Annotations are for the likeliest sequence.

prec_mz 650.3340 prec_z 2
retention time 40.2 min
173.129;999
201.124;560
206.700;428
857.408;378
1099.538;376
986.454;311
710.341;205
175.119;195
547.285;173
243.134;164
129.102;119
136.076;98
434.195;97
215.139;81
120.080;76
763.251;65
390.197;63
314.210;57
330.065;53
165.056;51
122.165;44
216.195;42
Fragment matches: {"175.12": "y1 +R", "434.20": "y4 +SGD", "547.29": "y5 +L", "710.34": "y6 +Y", "857.41": "y7 +F", "986.45": "y8 +E", "1099.54": "y9 +I", "201.12": "b2 +TV", "314.21": "b3 +I", "173.13": "a2", "215.14": "int IE-CO", "243.13": "int IE", "120.08": "immonium F", "136.08": "immonium Y"}
Interpretation: TVIEFYLSGDR, 99%
Mods: none
Matched intensity: 81%
Backbone bonds with an ion: 7 of 10
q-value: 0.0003
Protein's organism: Pyrococcus furiosus
Residues the ladder does not order: T1-V2, S8-D10

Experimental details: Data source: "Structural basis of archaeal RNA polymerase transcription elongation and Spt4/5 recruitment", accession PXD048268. The sample material stems from Pyrococcus furiosus. The sample: strain: HisOnly; material: His-tag affinity eluate from cell lysate; genotype: plasmid expressing 6xHis-tag only; treatment: pulldown bait: His-tag only (control); time: 12 hours growth; medium: half-strength SME with yeast extract, peptone, pyruvate; setting: 95 °C, anaerobic. The proteins were cleaved with trypsin. Recorded on Q Exactive HF.